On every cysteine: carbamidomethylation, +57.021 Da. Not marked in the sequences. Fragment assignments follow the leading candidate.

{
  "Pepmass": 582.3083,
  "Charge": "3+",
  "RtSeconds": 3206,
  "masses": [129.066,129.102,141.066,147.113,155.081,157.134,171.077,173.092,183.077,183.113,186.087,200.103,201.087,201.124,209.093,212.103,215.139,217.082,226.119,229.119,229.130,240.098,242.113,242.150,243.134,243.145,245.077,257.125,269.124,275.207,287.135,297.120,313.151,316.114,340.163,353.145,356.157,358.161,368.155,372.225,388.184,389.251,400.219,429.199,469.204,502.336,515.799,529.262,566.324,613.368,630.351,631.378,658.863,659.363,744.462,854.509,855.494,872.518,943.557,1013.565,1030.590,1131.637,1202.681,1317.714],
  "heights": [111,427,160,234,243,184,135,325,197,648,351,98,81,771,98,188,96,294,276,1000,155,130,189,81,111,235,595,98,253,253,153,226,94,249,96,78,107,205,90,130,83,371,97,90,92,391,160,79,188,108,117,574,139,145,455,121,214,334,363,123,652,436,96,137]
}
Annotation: nothing assigned
Match: no confident match
Neutral mass: 1743.903 Da

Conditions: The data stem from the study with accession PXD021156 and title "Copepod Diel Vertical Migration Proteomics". Protein cleavage by trypsin. Acquisition details: instrument Q Exactive, fragmentation HCD.